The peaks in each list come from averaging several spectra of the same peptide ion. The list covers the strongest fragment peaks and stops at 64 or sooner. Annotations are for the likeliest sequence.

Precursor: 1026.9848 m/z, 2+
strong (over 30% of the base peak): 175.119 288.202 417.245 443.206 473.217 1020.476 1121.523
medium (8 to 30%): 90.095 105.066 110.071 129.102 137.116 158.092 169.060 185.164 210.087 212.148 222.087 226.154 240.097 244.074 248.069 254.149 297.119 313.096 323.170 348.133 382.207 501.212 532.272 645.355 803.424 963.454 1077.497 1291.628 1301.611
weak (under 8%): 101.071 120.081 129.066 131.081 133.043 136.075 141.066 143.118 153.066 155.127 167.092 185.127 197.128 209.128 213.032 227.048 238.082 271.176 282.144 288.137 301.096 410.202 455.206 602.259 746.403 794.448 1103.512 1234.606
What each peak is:
175.119,y1
288.202,y2
417.245,y3
532.272,y4
645.355,y5
746.403,y6
803.424,y7
963.454,y8
1020.476,y9
1121.523,y10
1234.606,y11
1291.628,y12
158.092,y1-NH3
271.176,y2-NH3
1103.512,y10-H2O
133.043,imm(C(cam))
Match: GGLRSC(cam)MGLTGC(cam)GTIDELR (confidence 99%)
Mods: carbamidomethylation on C6 and carbamidomethylation on C12 | Calculated mass: 2051.9551 Da | Backbone bonds with an ion: 12 of 18 | Source protein: Inosine-5'-monophosphate dehydrogenase (guaB, P0ADG7) | Location: 436-454

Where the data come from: The sample under study is from Escherichia coli. Acquired with HCD fragmentation.